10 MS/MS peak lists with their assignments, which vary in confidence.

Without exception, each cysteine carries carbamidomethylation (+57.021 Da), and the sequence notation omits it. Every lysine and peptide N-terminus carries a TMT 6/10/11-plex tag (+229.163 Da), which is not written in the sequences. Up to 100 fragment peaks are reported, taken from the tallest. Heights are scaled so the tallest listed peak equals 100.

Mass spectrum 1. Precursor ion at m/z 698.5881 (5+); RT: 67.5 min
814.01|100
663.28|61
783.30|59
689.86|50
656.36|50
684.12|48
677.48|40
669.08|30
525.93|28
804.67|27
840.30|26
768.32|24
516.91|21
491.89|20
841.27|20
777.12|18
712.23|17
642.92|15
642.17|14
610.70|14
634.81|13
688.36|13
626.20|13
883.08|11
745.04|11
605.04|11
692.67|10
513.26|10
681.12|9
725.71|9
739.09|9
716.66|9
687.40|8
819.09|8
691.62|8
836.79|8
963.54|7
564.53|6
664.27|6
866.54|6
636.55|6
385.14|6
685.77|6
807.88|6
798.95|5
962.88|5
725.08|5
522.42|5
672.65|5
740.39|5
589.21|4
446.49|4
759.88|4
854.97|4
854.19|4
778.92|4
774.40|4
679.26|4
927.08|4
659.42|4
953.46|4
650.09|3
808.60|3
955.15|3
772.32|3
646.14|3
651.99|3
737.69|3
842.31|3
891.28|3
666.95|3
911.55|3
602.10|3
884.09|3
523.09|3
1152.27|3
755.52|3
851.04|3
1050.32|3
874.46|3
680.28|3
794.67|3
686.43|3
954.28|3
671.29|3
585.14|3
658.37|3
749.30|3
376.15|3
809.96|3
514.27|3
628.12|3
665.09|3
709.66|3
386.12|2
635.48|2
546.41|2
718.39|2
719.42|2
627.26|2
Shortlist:
  RNIQLQPEQLDCGAAHLQHPLTILQPLR (0.99)
Precursor error: +0.1 ppm; Backbone bonds with an ion: 8 of 27; Source protein: Plexin-D1 (Plxnd1, Q3UH93); Protein positions: 436-463
Matched peaks: y4 (513.26) | y5 (626.20) | y9^2+ (525.93) | y16^2+ (883.08) | b6^2+ (491.89) | b8^2+ (605.04) | b9^2+ (669.08) | b18^3+ (768.32) | b19^3+ (814.01) | b10^2+ or b17^3+ (725.71) | b11^2+ or y13^2+ (783.30) | y7 or b20-H2O^3+ (840.30) | y4 iso1 (514.27) | y5 iso1 (627.26)

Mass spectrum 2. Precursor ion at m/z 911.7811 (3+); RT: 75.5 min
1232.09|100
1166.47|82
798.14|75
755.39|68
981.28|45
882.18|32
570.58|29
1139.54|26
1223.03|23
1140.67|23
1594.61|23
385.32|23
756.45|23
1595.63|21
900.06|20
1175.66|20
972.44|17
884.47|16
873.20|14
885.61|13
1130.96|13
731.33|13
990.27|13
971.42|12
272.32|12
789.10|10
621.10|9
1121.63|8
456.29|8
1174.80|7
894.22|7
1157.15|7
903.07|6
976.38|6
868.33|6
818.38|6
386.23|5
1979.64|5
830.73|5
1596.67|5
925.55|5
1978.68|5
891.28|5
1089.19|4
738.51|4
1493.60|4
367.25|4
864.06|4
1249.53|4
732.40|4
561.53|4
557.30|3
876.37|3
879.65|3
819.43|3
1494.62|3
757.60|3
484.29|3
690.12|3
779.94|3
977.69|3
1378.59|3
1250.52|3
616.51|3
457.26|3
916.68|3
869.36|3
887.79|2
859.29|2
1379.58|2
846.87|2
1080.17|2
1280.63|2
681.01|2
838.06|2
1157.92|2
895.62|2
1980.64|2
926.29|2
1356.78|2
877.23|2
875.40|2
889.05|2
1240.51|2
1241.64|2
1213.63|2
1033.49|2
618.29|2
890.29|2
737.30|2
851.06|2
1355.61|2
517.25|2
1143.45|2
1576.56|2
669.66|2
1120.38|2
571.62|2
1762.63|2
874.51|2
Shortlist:
  ASETLSGTGSEEDTPASEPTTALPR (0.99)
Precursor error: +0.9 ppm; Backbone bonds with an ion: 18 of 24; Source protein: Tau-tubulin kinase 1 (Ttbk1, Q6PCN3); Protein positions: 1113-1137
Matched peaks: y2 (272.32) | y3 (385.32) | y4 (456.29) | y5 (557.30) | y7 (755.39) | y8 (884.47) | y9 (971.42) | y11 (1139.54) | y11^2+ (570.58) | y12 (1240.51) | y12^2+ (621.10) | y13 (1355.61) | y17^2+ (879.65) | b3 (517.25) | b4 (618.29) | b5 (731.33) | b6 (818.38) | b7 (875.40) | b8 (976.38) | b9 (1033.49) | b11 (1249.53) | b12 (1378.59) | b13 (1493.60) | b14 (1594.61) | b14^2+ (798.14) | b16^2+ (882.18) | b17^2+ (925.55) | b18^2+ (990.27) | b20^2+ (1089.19) | y3-H2O (367.25) | y11-H2O (1121.63) | b14-H2O^2+ (789.10) | b18-H2O^2+ (981.28) | b22-H2O^2+ (1166.47) | b21-H2O^2+ or b21-NH3^2+ (1130.96) | b23-H2O^2+ or b23-NH3^2+ (1223.03) | y3 iso1 (386.23) | y4 iso1 (457.26) | b5 iso1 (732.40) | y7 iso1 (756.45) | b6 iso1 (819.43) | y11 iso1 (1140.67) | b11 iso1 (1250.52) | b12 iso1 (1379.58) | b13 iso1 (1494.62) | b14 iso1 (1595.63)

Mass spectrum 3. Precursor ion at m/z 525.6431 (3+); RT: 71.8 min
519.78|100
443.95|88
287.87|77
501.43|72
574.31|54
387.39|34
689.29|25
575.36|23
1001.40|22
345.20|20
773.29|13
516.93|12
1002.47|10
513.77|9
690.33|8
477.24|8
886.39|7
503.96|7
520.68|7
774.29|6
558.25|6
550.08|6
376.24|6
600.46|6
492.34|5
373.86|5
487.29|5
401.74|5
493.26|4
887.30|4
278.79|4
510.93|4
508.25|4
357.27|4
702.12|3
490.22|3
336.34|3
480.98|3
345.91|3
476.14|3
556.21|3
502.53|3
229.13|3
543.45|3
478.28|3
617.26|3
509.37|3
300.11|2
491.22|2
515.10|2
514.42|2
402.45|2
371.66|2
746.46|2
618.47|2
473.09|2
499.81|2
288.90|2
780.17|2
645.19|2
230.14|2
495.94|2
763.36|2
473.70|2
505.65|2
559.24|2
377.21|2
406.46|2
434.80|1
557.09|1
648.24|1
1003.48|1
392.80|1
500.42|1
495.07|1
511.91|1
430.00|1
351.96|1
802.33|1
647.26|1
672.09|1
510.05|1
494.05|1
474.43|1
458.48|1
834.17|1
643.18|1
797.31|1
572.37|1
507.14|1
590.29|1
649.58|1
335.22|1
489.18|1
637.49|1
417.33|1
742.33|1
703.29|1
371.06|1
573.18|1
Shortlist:
  GSLASGALDPTK (0.99)
Precursor error: -0.4 ppm; Backbone bonds with an ion: 7 of 11; Source protein: Breakpoint cluster region protein (Bcr, Q6PAJ1); Protein positions: 474-485
Matched peaks: y1 (376.24) | y2 (477.24) | y3 (574.31) | y3^2+ (287.87) | y4 (689.29) | y4^2+ (345.20) | b3 (487.29) | b4 (558.25) | b7 (773.29) | b7^2+ (387.39) | b8 (886.39) | b8^2+ (443.95) | b9 (1001.40) | b9^2+ (501.43) | p-H2O^3+ (519.78) | y1 iso1 (377.21) | y2 iso1 (478.28) | b4 iso1 (559.24) | y3 iso1 (575.36) | y4 iso1 (690.33) | b7 iso1 (774.29) | b8 iso1 (887.30) | b9 iso1 (1002.47)

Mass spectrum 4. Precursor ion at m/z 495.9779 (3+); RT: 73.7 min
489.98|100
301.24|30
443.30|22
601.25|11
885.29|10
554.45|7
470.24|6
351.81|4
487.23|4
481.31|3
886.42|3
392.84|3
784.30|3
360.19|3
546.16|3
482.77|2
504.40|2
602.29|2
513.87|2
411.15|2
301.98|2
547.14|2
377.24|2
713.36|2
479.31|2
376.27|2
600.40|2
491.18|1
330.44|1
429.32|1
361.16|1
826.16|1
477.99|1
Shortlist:
  LWALATPQK (0.99)
Precursor error: -0.1 ppm; Backbone bonds with an ion: 4 of 8
Matched peaks: y2 (504.40) | y3 (601.25) | y3^2+ (301.24) | y4^2+ (351.81) | b4 (713.36) | b5 (784.30) | b5^2+ (392.84) | b6 (885.29) | b6^2+ (443.30) | y2-NH3 (487.23) | y7-H2O^2+ (470.24) | b7-H2O^2+ (482.77) | p-H2O^3+ (489.98) | y3 iso1 (602.29)

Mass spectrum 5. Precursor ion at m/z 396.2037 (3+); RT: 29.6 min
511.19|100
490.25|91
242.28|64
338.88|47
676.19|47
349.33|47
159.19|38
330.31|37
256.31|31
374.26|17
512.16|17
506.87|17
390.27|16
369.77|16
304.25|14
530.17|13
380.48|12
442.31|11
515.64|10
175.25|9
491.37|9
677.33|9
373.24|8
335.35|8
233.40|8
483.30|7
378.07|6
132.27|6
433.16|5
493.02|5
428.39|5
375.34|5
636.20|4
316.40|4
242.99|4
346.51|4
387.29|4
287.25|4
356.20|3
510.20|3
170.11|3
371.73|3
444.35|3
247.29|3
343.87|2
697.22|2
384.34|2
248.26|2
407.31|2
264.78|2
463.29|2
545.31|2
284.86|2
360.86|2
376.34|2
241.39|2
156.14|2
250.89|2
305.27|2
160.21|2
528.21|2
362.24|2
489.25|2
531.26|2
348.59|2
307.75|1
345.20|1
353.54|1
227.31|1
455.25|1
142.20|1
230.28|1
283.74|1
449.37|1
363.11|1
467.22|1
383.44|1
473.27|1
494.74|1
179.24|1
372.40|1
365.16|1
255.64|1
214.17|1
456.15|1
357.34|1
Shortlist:
  GSHWWER (0.99)
Precursor error: +0.9 ppm; Backbone bonds with an ion: 6 of 6; Source protein: Very-long-chain (3R)-3-hydroxyacyl-CoA dehydratase 3 (Hacd3, Q8K2C9); Protein positions: 86-92
Matched peaks: y1 (175.25) | y2 (304.25) | y3 (490.25) | y4 (676.19) | y4^2+ (338.88) | y5^2+ (407.31) | b1 (287.25) | b2 (374.26) | b3 (511.19) | b3^2+ (256.31) | b4^2+ (349.33) | b6^2+ (506.87) | b2-H2O (356.20) | a3 (483.30) | p-H2O^3+ (390.27) | immonium W (159.19) | b2-H2O iso1 (357.34) | b2 iso1 (375.34) | y3 iso1 (491.37) | b3 iso1 (512.16) | y4 iso1 (677.33)

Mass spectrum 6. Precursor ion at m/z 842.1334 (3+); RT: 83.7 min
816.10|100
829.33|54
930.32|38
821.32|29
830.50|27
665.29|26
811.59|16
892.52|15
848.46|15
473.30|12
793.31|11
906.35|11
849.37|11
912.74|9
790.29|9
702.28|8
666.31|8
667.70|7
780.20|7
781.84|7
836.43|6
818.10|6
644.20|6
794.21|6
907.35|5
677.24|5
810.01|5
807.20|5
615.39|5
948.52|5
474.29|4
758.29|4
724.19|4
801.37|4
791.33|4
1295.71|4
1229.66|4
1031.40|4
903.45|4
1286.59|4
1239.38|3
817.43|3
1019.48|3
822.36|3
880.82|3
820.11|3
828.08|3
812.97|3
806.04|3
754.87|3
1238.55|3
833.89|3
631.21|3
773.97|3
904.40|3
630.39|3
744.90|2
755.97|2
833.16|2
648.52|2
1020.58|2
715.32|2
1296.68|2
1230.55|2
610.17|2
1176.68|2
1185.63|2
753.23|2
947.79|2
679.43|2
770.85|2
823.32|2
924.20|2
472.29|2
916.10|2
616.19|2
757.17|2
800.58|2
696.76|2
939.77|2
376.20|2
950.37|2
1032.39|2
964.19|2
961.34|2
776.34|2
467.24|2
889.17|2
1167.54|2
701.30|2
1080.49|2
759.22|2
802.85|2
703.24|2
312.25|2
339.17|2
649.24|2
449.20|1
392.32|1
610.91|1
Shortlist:
  AISEAGAPPGSAGPLLLQPQQHR (0.99)
Precursor error: +0.9 ppm; Backbone bonds with an ion: 10 of 22; Source protein: Transmembrane protein 121B (Tmem121b, Q99MX7); Protein positions: 365-387
Matched peaks: y5 (665.29) | y6 (793.31) | y7 (906.35) | y8 (1019.48) | y10 (1229.66) | y11 (1286.59) | y16^2+ (848.46) | y18^2+ (912.74) | b4 (630.39) | b6 (758.29) | b7 (829.33) | b12 (1238.55) | b13 (1295.71) | b16^2+ (810.01) | b18^2+ (930.32) | a3 (473.30) | y5 iso1 (666.31) | b6 iso1 (759.22) | y6 iso1 (794.21) | b7 iso1 (830.50) | y7 iso1 (907.35) | y8 iso1 (1020.58) | y10 iso1 (1230.55) | b13 iso1 (1296.68)

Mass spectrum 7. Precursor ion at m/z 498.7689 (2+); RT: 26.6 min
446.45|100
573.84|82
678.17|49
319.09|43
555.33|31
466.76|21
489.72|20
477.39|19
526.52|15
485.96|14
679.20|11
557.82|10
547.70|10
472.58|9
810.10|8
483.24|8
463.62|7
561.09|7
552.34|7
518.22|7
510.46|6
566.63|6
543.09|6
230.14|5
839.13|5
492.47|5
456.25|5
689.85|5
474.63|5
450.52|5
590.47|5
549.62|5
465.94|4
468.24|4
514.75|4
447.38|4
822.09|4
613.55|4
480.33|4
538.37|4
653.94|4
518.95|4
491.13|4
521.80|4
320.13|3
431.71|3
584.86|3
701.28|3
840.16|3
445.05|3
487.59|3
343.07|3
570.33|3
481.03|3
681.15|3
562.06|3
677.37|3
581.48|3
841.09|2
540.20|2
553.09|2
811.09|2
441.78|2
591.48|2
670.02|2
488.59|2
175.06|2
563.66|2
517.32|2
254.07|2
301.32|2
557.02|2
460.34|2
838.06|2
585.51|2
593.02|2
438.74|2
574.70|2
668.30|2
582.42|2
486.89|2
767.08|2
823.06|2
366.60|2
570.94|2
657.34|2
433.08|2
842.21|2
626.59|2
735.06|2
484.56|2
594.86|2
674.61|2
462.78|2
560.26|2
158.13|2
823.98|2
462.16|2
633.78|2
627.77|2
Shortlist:
  LGYDGSR (0.75)
Matched peaks: y1 (175.06) | y3 (319.09) | b4 (678.17) | p-H2O^2+ (489.72) | b4 iso1 (679.20)

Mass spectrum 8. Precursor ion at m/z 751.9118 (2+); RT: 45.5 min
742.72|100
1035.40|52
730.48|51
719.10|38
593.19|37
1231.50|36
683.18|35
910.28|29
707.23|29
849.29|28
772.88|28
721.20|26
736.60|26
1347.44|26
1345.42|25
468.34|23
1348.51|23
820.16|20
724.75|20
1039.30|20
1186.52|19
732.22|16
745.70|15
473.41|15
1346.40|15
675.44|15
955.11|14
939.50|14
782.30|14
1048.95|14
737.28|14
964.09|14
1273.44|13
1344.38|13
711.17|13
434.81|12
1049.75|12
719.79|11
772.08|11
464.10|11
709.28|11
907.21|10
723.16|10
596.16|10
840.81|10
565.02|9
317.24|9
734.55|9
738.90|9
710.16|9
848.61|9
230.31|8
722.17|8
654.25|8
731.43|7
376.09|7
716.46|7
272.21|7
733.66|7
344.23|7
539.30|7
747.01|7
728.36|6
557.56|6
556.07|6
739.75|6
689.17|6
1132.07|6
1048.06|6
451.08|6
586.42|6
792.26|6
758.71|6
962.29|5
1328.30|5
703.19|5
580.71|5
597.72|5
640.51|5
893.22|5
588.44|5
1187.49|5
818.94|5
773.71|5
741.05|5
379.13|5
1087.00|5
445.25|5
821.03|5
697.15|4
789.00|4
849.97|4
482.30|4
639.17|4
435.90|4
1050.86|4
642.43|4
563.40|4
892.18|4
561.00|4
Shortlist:
  SFEQVSGAPVPR (0.99)
Precursor error: -0.1 ppm; Backbone bonds with an ion: 9 of 11; Source protein: Hyccin (Hycc1, Q6P9N1); Protein positions: 453-464
Matched peaks: y2 (272.21) | y4 (468.34) | y5 (539.30) | y6 (596.16) | y7 (683.18) | y8 (782.30) | y9 (910.28) | y10 (1039.30) | y11 (1186.52) | b1 (317.24) | b2 (464.10) | b3 (593.19) | b4 (721.20) | b5 (820.16) | b6 (907.21) | b8 (1035.40) | b10 (1231.50) | y4-NH3 (451.08) | b4-H2O (703.19) | a3 (565.02) | a5 (792.26) | p-H2O^2+ (742.72) | b4 iso1 (722.17) | b5 iso1 (821.03) | y11 iso1 (1187.49)

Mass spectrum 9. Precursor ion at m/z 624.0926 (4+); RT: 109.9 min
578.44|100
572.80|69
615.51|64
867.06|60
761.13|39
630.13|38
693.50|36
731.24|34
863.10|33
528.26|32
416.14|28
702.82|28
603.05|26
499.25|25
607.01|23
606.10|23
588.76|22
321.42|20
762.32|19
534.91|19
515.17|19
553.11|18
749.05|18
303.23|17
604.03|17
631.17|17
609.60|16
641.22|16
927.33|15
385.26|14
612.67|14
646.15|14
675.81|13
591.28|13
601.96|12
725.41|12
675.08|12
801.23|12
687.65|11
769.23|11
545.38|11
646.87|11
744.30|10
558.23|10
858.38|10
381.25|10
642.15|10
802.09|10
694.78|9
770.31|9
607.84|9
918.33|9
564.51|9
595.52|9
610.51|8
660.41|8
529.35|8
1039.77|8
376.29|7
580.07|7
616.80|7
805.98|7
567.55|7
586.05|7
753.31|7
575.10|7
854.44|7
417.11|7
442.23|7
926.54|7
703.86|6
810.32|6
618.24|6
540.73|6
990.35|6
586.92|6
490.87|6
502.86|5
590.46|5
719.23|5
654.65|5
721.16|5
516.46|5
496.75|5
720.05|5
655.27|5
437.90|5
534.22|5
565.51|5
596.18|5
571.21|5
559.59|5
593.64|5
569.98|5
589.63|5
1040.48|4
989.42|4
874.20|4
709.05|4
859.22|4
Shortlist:
  GVAALQNNFFITNLMDVLQR (0.99)
Precursor error: +0.0 ppm; Backbone bonds with an ion: 13 of 19
Matched peaks: y2 (303.23) | y3 (416.14) | y4 (515.17) | y5 (630.13) | y6 (761.13) | y6^2+ (381.25) | y9^2+ (545.38) | y10^2+ (601.96) | y12^2+ (749.05) | y13^2+ (805.98) | y14^2+ (863.10) | y15^2+ (927.33) | b4 (528.26) | b5 (641.22) | b6 (769.23) | b9^2+ (572.80) | b10^2+ (646.15) | b11^2+ (702.82) | b14^2+ (867.06) | y6-NH3 or b12-H2O^2+ (744.30) | y3 iso1 (417.11) | b4 iso1 (529.35) | y5 iso1 (631.17) | y6 iso1 (762.32)

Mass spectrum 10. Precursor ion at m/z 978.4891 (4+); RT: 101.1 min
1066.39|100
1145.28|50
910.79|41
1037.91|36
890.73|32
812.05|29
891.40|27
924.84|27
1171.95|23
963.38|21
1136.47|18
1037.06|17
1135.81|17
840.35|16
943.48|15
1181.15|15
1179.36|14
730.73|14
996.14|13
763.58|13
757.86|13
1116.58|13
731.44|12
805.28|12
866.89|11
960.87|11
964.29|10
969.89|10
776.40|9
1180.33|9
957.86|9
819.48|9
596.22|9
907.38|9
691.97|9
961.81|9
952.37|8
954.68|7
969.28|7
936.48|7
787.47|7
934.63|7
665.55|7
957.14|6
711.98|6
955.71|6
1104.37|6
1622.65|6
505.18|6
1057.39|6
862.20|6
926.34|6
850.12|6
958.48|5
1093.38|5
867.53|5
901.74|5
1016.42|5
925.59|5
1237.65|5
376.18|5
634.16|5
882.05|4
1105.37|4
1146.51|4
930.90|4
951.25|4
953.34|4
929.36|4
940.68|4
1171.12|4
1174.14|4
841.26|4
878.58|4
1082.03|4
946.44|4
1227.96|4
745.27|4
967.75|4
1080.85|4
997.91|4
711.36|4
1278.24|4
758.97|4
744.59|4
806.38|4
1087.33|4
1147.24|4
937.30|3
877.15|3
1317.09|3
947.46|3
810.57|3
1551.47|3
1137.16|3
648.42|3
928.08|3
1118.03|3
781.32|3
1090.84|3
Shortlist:
  VDPTYGLESSCIAGTGPDEPEKLEGSEEEK (0.99)
Precursor error: -0.3 ppm; Backbone bonds with an ion: 11 of 29; Source protein: SWI/SNF complex subunit SMARCC1 (Smarcc1, P97496); Protein positions: 750-779
Matched peaks: y1 (376.18) | y2 (505.18) | y4 (763.58) | y6 (907.38) | y11^2+ (866.89) | y14^2+ (1037.91) | y15^2+ (1066.39) | y16^2+ (1116.58) | y17^2+ (1145.28) | b5 (805.28) | b12^2+ (776.40) | b13 (1622.65) | b13^2+ (812.05) | b15^2+ (890.73) | b16-H2O^2+ (910.79) | b5 iso1 (806.38)

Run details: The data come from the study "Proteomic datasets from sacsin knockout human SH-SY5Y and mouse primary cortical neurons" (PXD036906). The specimen is from Mus musculus. Protein digestion was performed with trypsin. Precursor fragmentation: CID. Fragment m/z values are accurate only to about 0.5.